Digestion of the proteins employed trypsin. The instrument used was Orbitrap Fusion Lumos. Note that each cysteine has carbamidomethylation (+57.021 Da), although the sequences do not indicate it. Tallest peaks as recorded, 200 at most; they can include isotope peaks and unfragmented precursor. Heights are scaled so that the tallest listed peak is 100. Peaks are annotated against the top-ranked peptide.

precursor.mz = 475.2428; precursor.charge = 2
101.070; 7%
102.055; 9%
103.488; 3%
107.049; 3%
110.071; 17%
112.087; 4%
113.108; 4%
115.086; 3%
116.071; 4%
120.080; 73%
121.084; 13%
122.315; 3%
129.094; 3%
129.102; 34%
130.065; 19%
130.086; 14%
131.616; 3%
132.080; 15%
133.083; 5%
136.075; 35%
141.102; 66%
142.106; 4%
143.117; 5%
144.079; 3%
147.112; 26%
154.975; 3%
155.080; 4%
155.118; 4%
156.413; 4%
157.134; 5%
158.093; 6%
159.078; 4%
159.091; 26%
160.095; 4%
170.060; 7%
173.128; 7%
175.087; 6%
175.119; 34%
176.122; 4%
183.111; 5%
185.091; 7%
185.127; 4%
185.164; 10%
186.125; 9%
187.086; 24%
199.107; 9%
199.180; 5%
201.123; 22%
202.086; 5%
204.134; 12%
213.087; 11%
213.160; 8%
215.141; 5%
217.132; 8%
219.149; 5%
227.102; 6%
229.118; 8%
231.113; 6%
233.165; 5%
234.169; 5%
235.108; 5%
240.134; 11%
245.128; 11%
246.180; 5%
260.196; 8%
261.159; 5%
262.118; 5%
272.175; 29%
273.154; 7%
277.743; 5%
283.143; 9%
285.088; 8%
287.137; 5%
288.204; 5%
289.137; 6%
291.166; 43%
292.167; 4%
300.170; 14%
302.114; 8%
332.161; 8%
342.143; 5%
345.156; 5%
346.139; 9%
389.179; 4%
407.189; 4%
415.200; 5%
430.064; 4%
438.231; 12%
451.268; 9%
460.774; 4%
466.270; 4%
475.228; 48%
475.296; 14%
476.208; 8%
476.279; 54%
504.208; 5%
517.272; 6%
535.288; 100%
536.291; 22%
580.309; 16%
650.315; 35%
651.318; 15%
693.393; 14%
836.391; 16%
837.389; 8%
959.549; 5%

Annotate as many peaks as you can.
immonium F 120.080, immonium F+i 121.084, y(1)-18 129.102, y(1)-17 130.086, y(1) 147.112, immonium W 159.091, immonium W+i 160.095, y(2)-18 186.125, y(2) 204.134, a(2) 272.175, y(3)-18 273.154, y(3) 291.166, y(3)+i 292.167, b(2) 300.170, PFS internal 332.161, PFSG internal 389.179, b(3) 415.200, y(4) 438.231, y(5)-18 517.272, y(5) 535.288, y(5)+i 536.291, y(6) 650.315, y(6)+i 651.318, y(7) 836.391, y(7)+i 837.389

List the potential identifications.
LWDPFSGK
Reliability: 0.99
Not ruled out: none found

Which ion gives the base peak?
It is y(5) at m/z 535.288: the last 5 residues (PFSGK), charge 1+.

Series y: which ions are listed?
y1, y2, y3, y4, y5, y6 and y7.

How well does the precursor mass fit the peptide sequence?
Against the calculated m/z of 475.2425, the error is +0.6 ppm.

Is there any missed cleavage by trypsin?
None present.